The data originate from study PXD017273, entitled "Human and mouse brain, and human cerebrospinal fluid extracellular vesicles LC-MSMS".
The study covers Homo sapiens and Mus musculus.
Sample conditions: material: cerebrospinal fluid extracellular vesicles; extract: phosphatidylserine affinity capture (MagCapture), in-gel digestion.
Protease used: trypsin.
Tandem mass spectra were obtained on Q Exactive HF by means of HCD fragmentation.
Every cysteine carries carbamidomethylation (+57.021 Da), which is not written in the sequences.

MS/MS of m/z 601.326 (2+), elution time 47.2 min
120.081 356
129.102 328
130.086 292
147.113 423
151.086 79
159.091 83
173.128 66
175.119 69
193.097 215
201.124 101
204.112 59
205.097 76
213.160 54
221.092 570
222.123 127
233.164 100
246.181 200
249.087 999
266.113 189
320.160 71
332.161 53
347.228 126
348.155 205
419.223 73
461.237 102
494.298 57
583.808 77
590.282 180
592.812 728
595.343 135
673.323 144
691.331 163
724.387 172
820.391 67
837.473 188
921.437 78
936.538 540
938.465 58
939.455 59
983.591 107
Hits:
1) KDVLETFTVK with a sodium ion in place of a proton (+21.982 Da); the site is not settled 90%
Protein: CD9 antigen (CD9, P21926)
Taxon: Homo sapiens
Peak annotations: 249.087 = b2-NH3 | 592.812 = parent-NH3++ | 936.538 = y8 | 147.113 = y1 | 120.081 = immonium F | 129.102 = y1-H2O | 130.086 = y1-NH3 | 348.155 = b3-NH3 | 246.181 = y2 | 266.113 = b2 | 837.473 = y7 | 590.282 = b5-NH3 | 724.387 = y6 | 691.331 = b6-NH3 | 595.343 = y5 | 347.228 = y3 | 461.237 = b4-NH3 | 201.124 = internal TV | 173.128 = internal TV-CO | 938.465 = b8-H2O | 494.298 = y4 | 213.160 = internal VL